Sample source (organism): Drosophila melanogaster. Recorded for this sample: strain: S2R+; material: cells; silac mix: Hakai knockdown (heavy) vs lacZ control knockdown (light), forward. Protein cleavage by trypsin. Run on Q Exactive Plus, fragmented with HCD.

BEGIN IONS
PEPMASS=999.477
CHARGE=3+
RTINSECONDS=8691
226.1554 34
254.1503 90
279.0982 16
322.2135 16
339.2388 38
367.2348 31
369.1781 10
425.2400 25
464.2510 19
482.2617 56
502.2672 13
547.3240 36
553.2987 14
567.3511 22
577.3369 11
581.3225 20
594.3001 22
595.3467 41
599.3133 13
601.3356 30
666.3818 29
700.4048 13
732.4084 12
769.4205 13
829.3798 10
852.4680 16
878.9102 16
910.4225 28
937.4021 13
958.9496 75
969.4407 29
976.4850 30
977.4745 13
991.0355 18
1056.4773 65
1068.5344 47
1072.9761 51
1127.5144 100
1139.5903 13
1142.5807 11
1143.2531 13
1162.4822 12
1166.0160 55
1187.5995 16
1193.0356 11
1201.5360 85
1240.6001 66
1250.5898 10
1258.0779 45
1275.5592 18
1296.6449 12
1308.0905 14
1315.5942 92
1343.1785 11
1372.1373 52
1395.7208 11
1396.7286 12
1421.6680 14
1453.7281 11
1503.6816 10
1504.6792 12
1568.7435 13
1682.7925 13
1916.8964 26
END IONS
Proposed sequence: GPVLDIAWC[+125.0477]PHNDNVIASGSEDC[+125.0477]VVK[+8.0142]
Confidence: firm
Modified residues: N-ethylmaleimide on C9, N-ethylmaleimide on C23 and a heavy SILAC label on K26; Formula: C124[13C]6H198N32[15N]2O43S2; Matched intensity: 68%; Bond coverage: 16 of 25; Protein match: Coronin (coro, A0A0B4KEJ7); Location: 82-107; Residues whose order the peaks leave open: G1-V3, D13-N14, G19-D22, C23-K26
Peak assignments:
1127.5144	y10
1315.5942	y22²⁺
254.1503	b3
1201.5360	y20²⁺
958.9496	y17²⁺
1240.6001	y11
1056.4773	y9
482.2617	b5
1166.0160	y19²⁺
1072.9761	y18²⁺
1258.0779	y21²⁺
595.3467	b6
339.2388	a4
226.1554	a3
367.2348	b4
666.3818	b7
969.4407	y8
910.4225	y16²⁺
1916.8964	y17
425.2400	int(PVLD)
567.3511	a6
581.3225	y4
464.2510	b5-H2O
878.9102	b15²⁺
852.4680	b8
1682.7925	y15
1568.7435	y14
1193.0356	y20-NH3²⁺
577.3369	b6-H2O
829.3798	b14²⁺